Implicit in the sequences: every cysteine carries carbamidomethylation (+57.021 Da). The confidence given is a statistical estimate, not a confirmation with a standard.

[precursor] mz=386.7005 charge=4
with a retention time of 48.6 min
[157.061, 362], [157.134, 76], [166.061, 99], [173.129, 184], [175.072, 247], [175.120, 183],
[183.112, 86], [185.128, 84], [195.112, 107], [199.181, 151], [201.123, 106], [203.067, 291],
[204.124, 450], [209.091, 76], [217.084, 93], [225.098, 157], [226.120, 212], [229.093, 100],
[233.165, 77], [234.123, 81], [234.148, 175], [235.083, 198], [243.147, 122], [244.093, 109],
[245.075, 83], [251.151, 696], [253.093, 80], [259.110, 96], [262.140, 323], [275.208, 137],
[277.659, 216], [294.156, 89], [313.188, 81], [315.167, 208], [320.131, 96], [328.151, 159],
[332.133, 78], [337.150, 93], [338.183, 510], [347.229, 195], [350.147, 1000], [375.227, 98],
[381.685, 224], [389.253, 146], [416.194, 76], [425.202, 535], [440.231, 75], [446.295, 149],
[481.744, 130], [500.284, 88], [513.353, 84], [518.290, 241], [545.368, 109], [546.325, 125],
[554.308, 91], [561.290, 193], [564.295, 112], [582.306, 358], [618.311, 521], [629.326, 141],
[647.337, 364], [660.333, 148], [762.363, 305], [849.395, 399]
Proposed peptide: LHSPFLSDEENKK 99%
Modifications: none
Calculated monoisotopic mass: 1542.7678 Da
Share of listed intensity explained: 38%
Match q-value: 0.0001
Neutral mass: 1542.773 Da
Assigned peaks: y2 +KK (275.208), y3 +N (389.253), y4 +E (518.290), y5 +E (647.337), y6 +D (762.363), y6++ (381.685), y7 +S (849.395), y7++ (425.202), y8++ +L (481.744), b2 +LH (251.151), b3 +S (338.183), b5 +PF (582.306), y4-H2O (500.284), y5-H2O (629.326), y5-H2O++ (315.167), y7-H2O++ (416.194), b5-H2O (564.295), a5 (554.308)

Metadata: Taxonomy: Bombyx mori. Sample conditions: material: whole animal; time: egg, freshly laid (white); stage: egg. For digestion, trypsin was used. MS instrument: Orbitrap Exploris 480 | fragmentation: HCD.